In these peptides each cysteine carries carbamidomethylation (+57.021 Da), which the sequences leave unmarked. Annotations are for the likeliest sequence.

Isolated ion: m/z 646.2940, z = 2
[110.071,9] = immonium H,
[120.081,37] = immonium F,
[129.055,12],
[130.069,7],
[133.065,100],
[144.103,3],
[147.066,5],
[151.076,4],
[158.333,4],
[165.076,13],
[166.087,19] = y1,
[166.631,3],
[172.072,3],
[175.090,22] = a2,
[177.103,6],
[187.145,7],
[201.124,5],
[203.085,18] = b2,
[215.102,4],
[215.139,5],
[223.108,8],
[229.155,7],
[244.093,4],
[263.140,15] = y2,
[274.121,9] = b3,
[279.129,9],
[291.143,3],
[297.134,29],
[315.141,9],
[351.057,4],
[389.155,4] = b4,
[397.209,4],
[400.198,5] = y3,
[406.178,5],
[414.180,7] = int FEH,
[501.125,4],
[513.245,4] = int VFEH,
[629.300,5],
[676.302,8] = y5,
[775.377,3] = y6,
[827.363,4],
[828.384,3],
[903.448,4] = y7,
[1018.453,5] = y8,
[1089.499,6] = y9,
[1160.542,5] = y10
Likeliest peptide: MAADQVFEHPF (99%)
Mods: none | Chemical formula: C59H82N14O17S | Monoisotopic mass: 1290.5703 Da | Precursor mass error: +2.4 ppm | Intensity explained: 39% | Backbone bonds with an ion: 9 of 10 | Source protein: Monoacylglycerol lipase ABHD12-like (si:ch211-117n7.7, Q0P4E4) | Protein positions: 231-241 | Protein's organism: Danio rerio | Neutral mass: 1290.573 Da | Cleavage: one end was not made by the enzyme

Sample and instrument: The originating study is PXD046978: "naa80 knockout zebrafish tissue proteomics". The sample analysed here came from Danio rerio. Conditions of this sample: material: gut; genotype: wild type. Proteolytic enzyme: trypsin. Fragmentation was carried out by HCD, with Orbitrap Exploris 480 as the instrument.